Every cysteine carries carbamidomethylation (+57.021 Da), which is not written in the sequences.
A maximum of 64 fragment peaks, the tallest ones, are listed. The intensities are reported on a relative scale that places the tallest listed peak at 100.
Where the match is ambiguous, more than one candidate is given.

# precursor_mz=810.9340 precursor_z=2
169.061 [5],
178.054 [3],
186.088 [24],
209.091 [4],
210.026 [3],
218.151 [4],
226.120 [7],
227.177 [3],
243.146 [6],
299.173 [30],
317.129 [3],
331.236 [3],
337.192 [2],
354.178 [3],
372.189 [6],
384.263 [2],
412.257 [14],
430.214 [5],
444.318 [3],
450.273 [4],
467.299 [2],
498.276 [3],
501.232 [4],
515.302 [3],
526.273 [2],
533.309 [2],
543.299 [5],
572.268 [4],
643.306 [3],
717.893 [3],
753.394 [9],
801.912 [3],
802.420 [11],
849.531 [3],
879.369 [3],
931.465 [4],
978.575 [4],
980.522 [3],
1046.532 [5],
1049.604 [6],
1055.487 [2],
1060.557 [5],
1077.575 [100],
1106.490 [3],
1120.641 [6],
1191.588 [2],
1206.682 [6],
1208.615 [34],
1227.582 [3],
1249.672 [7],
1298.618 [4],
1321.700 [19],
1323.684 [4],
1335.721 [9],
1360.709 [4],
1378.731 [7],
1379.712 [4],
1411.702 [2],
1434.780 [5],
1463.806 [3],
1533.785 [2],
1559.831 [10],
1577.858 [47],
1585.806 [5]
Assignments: 218.151: y2 +AK, 331.236: y3 +L, 444.318: y4 +L, 849.531: y7 +YAK[+43.0058], 978.575: y8 +E, 1049.604: y9 +A, 1120.641: y10 +A, 1249.672: y11 +E, 1378.731: y12 +E, 243.146: b2 +NK, 372.189: b3 +E, 501.232: b4 +E, 572.268: b5 +A, 643.306: b6 +A, 1360.709: y12-18, 226.120: b2-17, 354.178: b3-18, 802.420: p-17^2+
Hits:
1. NKEEAAEYAK[+43.0058]LLAK - 0.85
Modifications: carbamylation on K10
Formula: C71H117N19O24
Precursor error: +1.0 ppm
Bond coverage: 9 of 13
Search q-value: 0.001
Protein's organism: Homo sapiens
Precursor neutral mass: 1619.853 Da
Probably co-isolated: GQILMPNIGYGSNKK/2 at m/z 810.43, with 186.088: b2, 299.173: b3, 412.257: b4, 533.309: y5, 543.299: b5, 753.394: y7, 980.522: y9, 1077.575: y10, 1208.615: y11, 1321.700: y12, 1434.780: y13

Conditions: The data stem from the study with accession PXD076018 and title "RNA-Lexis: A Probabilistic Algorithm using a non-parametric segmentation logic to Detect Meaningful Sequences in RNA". organism=Homo sapiens. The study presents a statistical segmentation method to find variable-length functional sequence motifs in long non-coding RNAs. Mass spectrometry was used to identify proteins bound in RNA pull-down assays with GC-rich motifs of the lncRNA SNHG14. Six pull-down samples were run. Protein digestion was performed with trypsin. MS used: Orbitrap Exploris 480. Note that fragments of known charge are reported as if singly charged.